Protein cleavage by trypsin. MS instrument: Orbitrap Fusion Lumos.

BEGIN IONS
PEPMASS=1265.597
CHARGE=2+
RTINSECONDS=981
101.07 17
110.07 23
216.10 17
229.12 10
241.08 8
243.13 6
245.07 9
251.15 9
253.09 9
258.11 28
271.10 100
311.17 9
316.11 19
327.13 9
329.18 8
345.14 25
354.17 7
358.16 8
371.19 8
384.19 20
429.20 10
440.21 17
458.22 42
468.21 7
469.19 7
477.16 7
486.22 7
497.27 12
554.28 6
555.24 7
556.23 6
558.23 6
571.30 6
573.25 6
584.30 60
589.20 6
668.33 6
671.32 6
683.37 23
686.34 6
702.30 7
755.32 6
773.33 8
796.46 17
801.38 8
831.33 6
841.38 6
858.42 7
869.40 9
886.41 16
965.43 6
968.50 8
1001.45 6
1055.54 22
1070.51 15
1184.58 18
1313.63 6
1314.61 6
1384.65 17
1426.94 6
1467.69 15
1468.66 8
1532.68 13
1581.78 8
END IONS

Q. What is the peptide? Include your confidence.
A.
1. LSQELDEAIM[+15.9949]AEESGDIVSLIHD (confidence 0.99)

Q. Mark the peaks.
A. 101.07 [immonium Q] | 110.07 [immonium H] | 216.10 [internal SQ] | 229.12 [internal LD] | 243.13 [internal EL] | 251.15 [internal IH] | 253.09 [y2-H2O] | 258.11 [internal QE] | 271.10 [y2] | 311.17 [b3-H2O] | 316.11 [internal DEA] | 327.13 [internal SQE-H2O] | 329.18 [b3] | 345.14 [internal SQE] | 358.16 [internal ELD] | 371.19 [internal QEL] | 384.19 [y3] | 429.20 [internal LDEA] | 440.21 [b4-H2O] | 458.22 [b4] | 477.16 [internal M[+15.9949]AEE] | 486.22 [internal QELD] | 497.27 [y4] | 554.28 [b5-NH3] | 571.30 [b5] | 584.30 [y5] | 668.33 [b6-H2O] | 683.37 [y6] | 686.34 [b6] | 796.46 [y7] | 858.42 [y16++] | 869.40 [b8-NH3] | 886.41 [b8] | 968.50 [y9] | 1055.54 [y10] | 1184.58 [y11] | 1313.63 [y12] | 1384.65 [y13] | 1467.69 [y14-CH4SO]

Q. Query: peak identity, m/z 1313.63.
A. At m/z 1313.63 the ion is y12, which denotes the last 12 residues (EESGDIVSLIHD), charge 1+.